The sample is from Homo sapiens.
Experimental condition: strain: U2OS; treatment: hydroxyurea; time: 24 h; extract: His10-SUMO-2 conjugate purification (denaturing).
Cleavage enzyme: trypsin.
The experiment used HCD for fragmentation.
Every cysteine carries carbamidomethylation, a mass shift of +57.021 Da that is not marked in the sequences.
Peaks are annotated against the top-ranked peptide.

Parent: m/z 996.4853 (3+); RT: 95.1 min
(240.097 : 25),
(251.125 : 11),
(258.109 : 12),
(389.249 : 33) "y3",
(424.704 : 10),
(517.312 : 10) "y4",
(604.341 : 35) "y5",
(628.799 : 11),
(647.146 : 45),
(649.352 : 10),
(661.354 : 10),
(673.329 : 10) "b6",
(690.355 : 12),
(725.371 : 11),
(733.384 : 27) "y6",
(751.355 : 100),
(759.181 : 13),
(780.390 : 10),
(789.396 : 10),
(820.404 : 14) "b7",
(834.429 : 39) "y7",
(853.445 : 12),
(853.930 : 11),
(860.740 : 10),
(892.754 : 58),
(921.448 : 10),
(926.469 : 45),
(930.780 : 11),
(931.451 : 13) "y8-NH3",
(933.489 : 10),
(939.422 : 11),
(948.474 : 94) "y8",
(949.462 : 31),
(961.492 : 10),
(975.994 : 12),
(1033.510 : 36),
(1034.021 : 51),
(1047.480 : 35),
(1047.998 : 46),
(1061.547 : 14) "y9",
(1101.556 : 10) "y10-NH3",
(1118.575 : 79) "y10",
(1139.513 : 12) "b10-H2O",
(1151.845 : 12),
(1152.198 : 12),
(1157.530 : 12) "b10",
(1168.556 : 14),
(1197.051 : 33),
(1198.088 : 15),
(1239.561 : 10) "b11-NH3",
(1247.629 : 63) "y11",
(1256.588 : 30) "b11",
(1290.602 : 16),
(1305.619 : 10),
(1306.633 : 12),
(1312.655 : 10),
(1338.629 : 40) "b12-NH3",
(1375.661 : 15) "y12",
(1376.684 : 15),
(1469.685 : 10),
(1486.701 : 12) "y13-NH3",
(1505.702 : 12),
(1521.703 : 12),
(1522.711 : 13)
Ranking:
1. INNAM[+15.9949]IFSSYVVEQQEGLNTESQTLR: almost certain, 99%
Calculated mass: 2986.4342 Da
Precursor mass error: -0.0 ppm
Backbone bonds with an ion: 14 of 25
Taxon: Homo sapiens
Precursor neutral mass: 2986.434 Da